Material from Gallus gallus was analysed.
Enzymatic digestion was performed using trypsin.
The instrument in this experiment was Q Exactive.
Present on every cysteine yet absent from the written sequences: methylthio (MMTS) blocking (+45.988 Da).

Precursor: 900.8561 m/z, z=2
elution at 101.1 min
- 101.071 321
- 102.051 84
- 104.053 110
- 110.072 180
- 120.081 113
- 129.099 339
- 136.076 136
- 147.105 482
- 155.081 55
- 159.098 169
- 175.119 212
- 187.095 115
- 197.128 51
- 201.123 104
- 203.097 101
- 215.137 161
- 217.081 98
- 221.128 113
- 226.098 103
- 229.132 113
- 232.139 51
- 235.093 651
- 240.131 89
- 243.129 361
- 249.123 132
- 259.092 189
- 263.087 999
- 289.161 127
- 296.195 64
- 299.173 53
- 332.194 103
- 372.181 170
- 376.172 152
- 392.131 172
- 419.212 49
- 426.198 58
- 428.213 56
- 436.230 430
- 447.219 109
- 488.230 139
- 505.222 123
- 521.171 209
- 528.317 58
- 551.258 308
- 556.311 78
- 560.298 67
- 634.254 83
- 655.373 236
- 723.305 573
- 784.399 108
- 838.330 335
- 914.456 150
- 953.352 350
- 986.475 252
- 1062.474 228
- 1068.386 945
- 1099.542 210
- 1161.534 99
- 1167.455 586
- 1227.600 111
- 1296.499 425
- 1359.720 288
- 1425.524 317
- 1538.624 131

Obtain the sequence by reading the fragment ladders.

The precursor is at m/z 900.8561, its charge is 2+, and its neutral mass is 1799.698 Da.

y series, reading in from the C-terminus, initial value water plus a proton (19.018):
y1 175.119: +156.101 = R
y2 232.139: +57.020 = G
y3 289.161: +57.022 = G
y4 436.230: +147.069 = F
y5 551.258: +115.028 = D
y7 723.305: +172.047 = perhaps D + G (order unknown)
y8 838.330: +115.025 = D
y9 953.352: +115.022 = D
y10 1068.386: +115.034 = D
y11 1167.455: +99.069 = V
y12 1296.499: +129.044 = E
y13 1425.524: +129.025 = E
y14 1538.624: +113.100 = L/I
How far from the last y ion to MH+? 262.08 = perhaps C(+45.99) + L/I, or D + F, or D + M(+15.99), or M + M (order unknown)

From a start of one proton (1.007), the b ions read from the N-terminal end:
b2 263.087: +262.080 = perhaps C(+45.99) + L/I, or D + F, or D + M(+15.99), or M + M (order unknown)
b3 376.172: +113.085 = L/I
b5 634.254: +258.082 = a mass that would fit E + E

Together the steps give [262.080]LEEVDDD[172.047]DFGGR, with each open stretch written as its mass. Any L could be I.

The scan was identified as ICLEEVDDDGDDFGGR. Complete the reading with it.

Gap 262.080 -> IC[Methylthio] (262.081)
Gap 172.047 -> GD (172.048)
Peptide mass: 1799.698 Da (calculated).

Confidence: very high, 99%
Annotated peaks: {"120.081": "imm F", "175.119": "y1", "232.139": "y2", "235.093": "a2", "259.092": "int(EE)", "263.087": "b2", "289.161": "y3", "376.172": "b3", "392.131": "int(CLE)", "436.230": "y4", "521.171": "int(CLEE)", "551.258": "y5", "634.254": "b5", "723.305": "y7", "838.330": "y8", "953.352": "y9", "1068.386": "y10", "1167.455": "y11", "1296.499": "y12", "1425.524": "y13", "1538.624": "y14"}